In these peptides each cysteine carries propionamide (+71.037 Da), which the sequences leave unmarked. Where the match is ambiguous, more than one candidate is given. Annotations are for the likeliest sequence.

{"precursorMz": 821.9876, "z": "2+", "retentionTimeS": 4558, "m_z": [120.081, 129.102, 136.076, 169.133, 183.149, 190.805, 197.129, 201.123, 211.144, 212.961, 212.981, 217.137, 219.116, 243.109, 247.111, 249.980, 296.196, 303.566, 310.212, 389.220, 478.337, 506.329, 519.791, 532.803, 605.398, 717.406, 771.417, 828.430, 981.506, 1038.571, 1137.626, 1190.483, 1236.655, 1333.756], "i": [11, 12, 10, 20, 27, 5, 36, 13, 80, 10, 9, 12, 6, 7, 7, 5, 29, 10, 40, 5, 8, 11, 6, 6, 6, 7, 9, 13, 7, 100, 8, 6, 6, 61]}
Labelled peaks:
| m/z | ion |
|---|---|
| 771.417 | y7 |
| 828.430 | y8 +G |
| 1038.571 | y10 +PI |
| 519.791 | y10(2+) |
| 1137.626 | y11 +V |
| 1333.756 | y13 +PV |
| 211.144 | b2 +PI |
| 310.212 | b3 +V |
| 506.329 | b5 +PV |
| 605.398 | b6 +V |
| 183.149 | a2 |
| 478.337 | a5 |
| 169.133 | internal VP-CO |
| 197.129 | internal VP |
| 296.196 | internal VPV |
| 120.081 | immonium F |
Hits:
#1 PIVPVVPIGPPPTGFR [90%]
Molecular formula: C80H127N19O18
Calculated mass: 1641.9606 Da
Backbone bonds with an ion: 6 of 15
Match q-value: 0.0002
Species: Bos taurus
Measured neutral mass: 1641.961 Da
Peptide ends: one end was not made by the enzyme

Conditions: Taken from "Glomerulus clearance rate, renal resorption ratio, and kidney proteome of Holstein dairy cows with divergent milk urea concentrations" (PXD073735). In terms of species, the sample is from Bos taurus. Recorded for this sample: strain: German Holstein; material: kidney cortex and medulla; medium: total mixed ration, 15% crude protein. The proteins were cleaved with trypsin. The instrument in this experiment was Q Exactive HF.